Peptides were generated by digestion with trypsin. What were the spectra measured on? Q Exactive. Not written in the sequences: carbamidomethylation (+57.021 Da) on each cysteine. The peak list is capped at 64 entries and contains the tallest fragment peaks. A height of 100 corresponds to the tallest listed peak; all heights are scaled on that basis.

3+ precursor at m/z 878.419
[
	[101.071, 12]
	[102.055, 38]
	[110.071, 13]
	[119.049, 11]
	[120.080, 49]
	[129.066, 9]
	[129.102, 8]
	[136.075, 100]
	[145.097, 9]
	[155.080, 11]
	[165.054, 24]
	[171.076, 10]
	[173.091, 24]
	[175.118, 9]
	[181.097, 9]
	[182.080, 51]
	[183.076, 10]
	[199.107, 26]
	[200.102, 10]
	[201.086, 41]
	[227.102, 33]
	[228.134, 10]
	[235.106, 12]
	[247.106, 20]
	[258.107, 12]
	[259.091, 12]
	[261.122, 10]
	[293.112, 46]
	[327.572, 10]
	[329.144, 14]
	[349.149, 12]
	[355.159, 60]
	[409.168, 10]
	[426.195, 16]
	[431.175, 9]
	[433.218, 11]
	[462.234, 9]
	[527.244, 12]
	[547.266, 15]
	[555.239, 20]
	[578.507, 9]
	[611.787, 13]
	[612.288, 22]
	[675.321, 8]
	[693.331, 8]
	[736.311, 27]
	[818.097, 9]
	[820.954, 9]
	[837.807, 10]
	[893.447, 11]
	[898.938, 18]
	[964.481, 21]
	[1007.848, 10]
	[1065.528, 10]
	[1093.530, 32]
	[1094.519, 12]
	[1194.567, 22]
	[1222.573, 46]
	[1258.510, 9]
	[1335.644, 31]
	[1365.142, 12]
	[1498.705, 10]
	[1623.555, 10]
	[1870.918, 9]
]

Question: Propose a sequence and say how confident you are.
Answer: EFRPYVTAEELYANLTPEQAEY (very high, 99%)

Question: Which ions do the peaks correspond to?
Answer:
- 101.071: imm(Q)
- 102.055: a1
- 120.080: imm(F)
- 136.075: imm(Y)
- 145.097: internal-TA-CO
- 155.080: internal-TA-H2O
- 173.091: internal-TA
- 181.097: internal-TP-H2O
- 182.080: y1
- 183.076: internal-AE-H2O
- 199.107: internal-TP
- 200.102: internal-QA
- 201.086: internal-AE
- 227.102: internal-PE
- 228.134: internal-NL
- 235.106: internal-YA
- 258.107: internal-EQ
- 259.091: internal-EE
- 261.122: internal-PY
- 293.112: y2-H2O
- 329.144: internal-EQA
- 349.149: internal-YAN
- 355.159: internal-PEQ
- 426.195: internal-PEQA
- 431.175: internal-TAEE
- 433.218: b3
- 462.234: internal-LYAN
- 547.266: b9 2+
- 555.239: internal-PEQAE
- 611.787: b10 2+
- 675.321: b5-H2O
- 693.331: b5
- 736.311: y6
- 893.447: b7
- 898.938: b15 2+
- 964.481: b8
- 1065.528: a9
- 1093.530: b9
- 1194.567: a10
- 1222.573: b10
- 1335.644: b11
- 1498.705: b12

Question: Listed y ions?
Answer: y1 and y6.